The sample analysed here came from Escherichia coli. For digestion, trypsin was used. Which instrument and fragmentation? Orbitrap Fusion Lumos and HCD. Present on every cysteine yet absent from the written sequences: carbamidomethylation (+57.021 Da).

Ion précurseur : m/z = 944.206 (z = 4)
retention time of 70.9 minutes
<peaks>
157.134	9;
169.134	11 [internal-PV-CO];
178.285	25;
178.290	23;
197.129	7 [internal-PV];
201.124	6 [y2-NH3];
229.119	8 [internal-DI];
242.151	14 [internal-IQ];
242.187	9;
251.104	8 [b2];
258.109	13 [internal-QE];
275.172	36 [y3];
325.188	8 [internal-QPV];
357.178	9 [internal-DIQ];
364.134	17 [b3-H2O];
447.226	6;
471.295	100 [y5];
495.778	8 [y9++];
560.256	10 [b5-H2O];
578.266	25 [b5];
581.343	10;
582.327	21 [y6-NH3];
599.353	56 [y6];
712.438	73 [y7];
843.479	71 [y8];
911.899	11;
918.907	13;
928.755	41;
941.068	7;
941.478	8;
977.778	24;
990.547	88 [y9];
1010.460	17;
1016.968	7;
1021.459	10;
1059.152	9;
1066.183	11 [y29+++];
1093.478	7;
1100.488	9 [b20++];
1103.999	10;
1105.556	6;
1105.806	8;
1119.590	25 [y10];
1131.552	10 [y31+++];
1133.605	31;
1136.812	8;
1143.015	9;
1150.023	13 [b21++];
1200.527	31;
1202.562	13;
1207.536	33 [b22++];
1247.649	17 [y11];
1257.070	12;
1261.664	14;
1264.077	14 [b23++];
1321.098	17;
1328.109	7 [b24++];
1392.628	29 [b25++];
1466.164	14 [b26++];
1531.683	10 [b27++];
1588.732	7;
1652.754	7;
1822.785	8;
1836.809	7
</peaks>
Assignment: YSMPVPMMNIINGGE[Methyl]HADNNVDIQEFMIQPVGAK
Confidence: very weak
Lower-ranked matches: YSMPVPMMNIINGGEHADNNVDIQE[Methyl]FMIQPVGAK [very weak]; YSMPVPMMNIINGGEHAD[Methyl]NNVDIQEFMIQPVGAK [very weak]